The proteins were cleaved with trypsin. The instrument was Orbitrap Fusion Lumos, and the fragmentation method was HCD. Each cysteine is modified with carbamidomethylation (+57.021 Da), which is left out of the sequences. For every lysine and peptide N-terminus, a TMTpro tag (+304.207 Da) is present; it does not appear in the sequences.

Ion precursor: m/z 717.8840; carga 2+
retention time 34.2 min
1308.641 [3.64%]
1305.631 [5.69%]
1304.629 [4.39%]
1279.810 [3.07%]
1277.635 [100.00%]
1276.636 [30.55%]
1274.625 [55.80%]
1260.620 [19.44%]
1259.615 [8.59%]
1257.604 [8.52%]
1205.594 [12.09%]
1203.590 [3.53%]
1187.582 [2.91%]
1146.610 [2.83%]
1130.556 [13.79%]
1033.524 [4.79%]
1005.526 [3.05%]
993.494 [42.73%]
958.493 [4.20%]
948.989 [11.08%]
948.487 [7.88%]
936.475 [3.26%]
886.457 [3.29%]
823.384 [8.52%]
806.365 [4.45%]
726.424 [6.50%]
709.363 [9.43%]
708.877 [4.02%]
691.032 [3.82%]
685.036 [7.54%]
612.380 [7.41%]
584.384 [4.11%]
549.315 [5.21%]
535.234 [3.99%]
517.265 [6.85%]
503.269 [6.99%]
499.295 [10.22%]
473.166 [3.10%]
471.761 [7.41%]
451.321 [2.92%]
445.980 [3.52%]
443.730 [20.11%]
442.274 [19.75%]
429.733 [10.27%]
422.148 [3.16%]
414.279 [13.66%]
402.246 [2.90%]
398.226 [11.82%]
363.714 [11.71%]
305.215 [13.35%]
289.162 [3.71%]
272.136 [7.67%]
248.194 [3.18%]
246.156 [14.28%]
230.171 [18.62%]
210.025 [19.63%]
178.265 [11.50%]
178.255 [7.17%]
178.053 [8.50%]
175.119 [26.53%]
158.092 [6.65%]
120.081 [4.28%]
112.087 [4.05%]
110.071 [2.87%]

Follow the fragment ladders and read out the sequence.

The 2+ precursor at m/z 717.8840 corresponds to a neutral mass of 1433.753 Da.

Here is the y series, read from the C-terminus and starting from water plus a proton (19.018):
y1 175.119: +156.101 = R
y2 289.162: +114.043 = N
y3 402.246: +113.084 = L/I
y4 549.315: +147.069 = F
y6 823.384: +274.069 = possibly C(+57.02) + N
y7 936.475: +113.091 = L/I
y8 993.494: +57.019 = G
From the final y ion to the full peptide (MH+): 441.27 = H with the terminal +304.21

b series, reading in from the N-terminus, initial value a proton (1.007):
b1 442.274: +441.267 = H with the terminal +304.21
b2 499.295: +57.021 = G
b3 612.380: +113.085 = L/I
b4 726.424: +114.044 = N
b5 886.457: +160.033 = C(+57.02)
b6 1033.524: +147.067 = F
b7 1146.610: +113.086 = L/I
Interval from the last b ion to the full peptide (MH+ less H2O): 270.14 = possibly N + R

The matched sequence, HGINCFINR, has a theoretical mass of 1433.752 Da. The masses do not tell L from I, so that choice is not read from the ladders.

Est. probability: 99%
Peaks accounted for: 175.119 is y1 | 289.162 is y2 | 402.246 is y3 | 549.315 is y4 | 823.384 is y6 | 936.475 is y7 | 993.494 is y8 | 442.274 is b1 | 499.295 is b2 | 612.380 is b3 | 726.424 is b4 | 363.714 is b4++ | 886.457 is b5 | 443.730 is b5++ | 1033.524 is b6 | 517.265 is b6++ | 1146.610 is b7 | 158.092 is y1-NH3 | 272.136 is y2-NH3 | 806.365 is y6-NH3 | 414.279 is a1 | 584.384 is a3 | 1005.526 is a6 | 708.877 is precursor-H2O++ | 422.148 is internal NCF | 535.234 is internal INCF | 110.071 is imm(H) | 112.087 is imm(R-NH3) | 120.081 is imm(F) | 305.215 is whole tag